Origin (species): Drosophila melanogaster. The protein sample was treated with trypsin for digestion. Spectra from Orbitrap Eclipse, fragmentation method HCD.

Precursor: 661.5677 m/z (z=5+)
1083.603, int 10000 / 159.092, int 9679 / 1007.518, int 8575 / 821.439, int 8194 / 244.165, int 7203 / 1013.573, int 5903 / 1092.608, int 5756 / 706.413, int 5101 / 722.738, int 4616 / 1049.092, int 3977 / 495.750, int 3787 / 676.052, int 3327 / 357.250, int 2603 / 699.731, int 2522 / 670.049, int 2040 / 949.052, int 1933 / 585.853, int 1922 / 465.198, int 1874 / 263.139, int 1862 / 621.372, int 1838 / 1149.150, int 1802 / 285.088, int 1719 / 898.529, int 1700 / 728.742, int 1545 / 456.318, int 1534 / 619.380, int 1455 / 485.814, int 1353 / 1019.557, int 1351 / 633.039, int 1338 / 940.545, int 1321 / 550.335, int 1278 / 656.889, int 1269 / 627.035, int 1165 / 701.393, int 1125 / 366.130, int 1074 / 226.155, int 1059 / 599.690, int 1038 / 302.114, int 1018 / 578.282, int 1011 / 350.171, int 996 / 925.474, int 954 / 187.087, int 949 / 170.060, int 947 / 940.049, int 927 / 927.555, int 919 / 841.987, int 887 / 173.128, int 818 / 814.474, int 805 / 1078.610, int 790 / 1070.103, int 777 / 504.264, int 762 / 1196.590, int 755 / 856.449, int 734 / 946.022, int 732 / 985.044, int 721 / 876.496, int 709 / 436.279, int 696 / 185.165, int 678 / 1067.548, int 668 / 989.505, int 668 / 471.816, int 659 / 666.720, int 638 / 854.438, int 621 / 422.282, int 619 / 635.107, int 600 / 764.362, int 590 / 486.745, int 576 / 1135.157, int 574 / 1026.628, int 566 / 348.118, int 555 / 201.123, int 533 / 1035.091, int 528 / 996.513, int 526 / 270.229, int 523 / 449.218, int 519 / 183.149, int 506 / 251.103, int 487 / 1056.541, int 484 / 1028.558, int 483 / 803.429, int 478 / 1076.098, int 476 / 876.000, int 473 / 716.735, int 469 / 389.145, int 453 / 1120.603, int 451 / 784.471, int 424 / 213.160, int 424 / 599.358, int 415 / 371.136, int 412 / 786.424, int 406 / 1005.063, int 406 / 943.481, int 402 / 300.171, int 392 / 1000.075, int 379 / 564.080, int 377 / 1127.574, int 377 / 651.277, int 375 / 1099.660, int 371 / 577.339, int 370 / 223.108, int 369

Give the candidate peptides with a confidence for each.
KFVIRNIVEAAAVRDITEASIWDSYVLPK (high)

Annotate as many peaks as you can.
159.092 = imm. W, 173.128 = int(SI-CO), 185.165 = int(VI-CO), 201.123 = int(SI), 213.160 = int(VI), 223.108 = int(SY-CO), 226.155 = y2-H2O, 244.165 = y2, 251.103 = int(SY), 263.139 = int(YV), 300.171 = int(IW), 302.114 = int(WD), 348.118 = int(DSY-H2O), 350.171 = int(SYV), 357.250 = y3, 366.130 = int(DSY), 371.136 = int(WDS-H2O), 389.145 = int(WDS), 436.279 = b7²⁺, 456.318 = y4, 465.198 = int(DSYV), 485.814 = b8²⁺, 495.750 = y8-NH3²⁺, 504.264 = y8²⁺, 550.335 = b9²⁺, 577.339 = b10-NH3²⁺, 585.853 = b10²⁺, 599.358 = b16³⁺, 619.380 = y5, 621.372 = b11²⁺, 633.039 = b17³⁺, 656.889 = b12²⁺, 676.052 = b18³⁺, 699.731 = b19³⁺, 706.413 = y6, 728.742 = b20³⁺, 784.471 = b14²⁺, 803.429 = y7-H2O, 821.439 = y7, 841.987 = b15²⁺, 898.529 = b16²⁺, 940.049 = b17-H2O²⁺, 940.545 = b17-NH3²⁺, 949.052 = b17²⁺, 989.505 = y8-H2O, 1005.063 = b18-NH3²⁺, 1007.518 = y8, 1013.573 = b18²⁺, 1049.092 = b19²⁺, 1083.603 = b20-H2O²⁺, 1092.608 = b20²⁺, 1099.660 = b9, 1120.603 = y9, 1149.150 = b21²⁺

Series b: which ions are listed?
b7, b8, b9, b10, b11, b12, b14, b15, b16, b17, b18, b19, b20 and b21.

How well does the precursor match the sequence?
The error is -0.2 ppm, given a calculated m/z of 661.5678.

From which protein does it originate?
Small ribosomal subunit protein eS26 (RpS26, P13008), residues 38 to 66.

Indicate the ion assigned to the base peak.
The ion at m/z 1083.603 is b20-H2O²⁺, corresponding to the first 20 residues (KFVIRNIVEAAAVRDITEAS), charge 2+ after loss of water.